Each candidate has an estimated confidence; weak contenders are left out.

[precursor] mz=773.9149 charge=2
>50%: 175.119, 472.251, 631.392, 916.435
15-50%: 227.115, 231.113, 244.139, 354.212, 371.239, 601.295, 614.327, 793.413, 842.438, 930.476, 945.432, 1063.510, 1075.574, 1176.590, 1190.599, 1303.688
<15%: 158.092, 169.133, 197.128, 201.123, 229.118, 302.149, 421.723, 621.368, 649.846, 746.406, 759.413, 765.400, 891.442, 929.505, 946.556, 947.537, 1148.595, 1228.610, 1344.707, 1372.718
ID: SRIDESLDFIPVR [high]
Modifications: none; Molecular formula: C68H111N19O22; Explained intensity: 75%; Backbone bonds with an ion: 8 of 12; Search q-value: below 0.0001; Source protein: Molybdenum cofactor biosynthesis protein B (SPO0291, Q5LX71); Measured neutral mass: 1545.815 Da
Ions assigned:
ion	m/z
y1-NH3	158.092
internal PV-CO	169.133
y1	175.119
internal PV	197.128
internal SL	201.123
b2-NH3	227.115
internal ID	229.118
b2	244.139
y3-NH3	354.212
y3	371.239
b4	472.251
b5	601.295
y5	631.392
precursor-NH3(2+)	765.400
b8	916.435
y8-NH3	929.505
b9	1063.510
y9	1075.574
a10	1148.595
b10	1176.590
y10	1190.599
y11	1303.688
a12	1344.707
b12	1372.718

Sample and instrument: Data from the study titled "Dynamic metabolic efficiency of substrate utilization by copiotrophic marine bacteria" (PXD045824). Organisms in this study: Alteromonas macleodii and Ruegeria pomeroyi DSS-3. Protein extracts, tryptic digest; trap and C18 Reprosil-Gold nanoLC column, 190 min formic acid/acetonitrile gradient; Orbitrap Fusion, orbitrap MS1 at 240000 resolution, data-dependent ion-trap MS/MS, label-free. Recorded for this sample: strain: DSS-3; material: cells; medium: acetate. The protein sample was treated with trypsin for digestion. Which instrument? Orbitrap Fusion.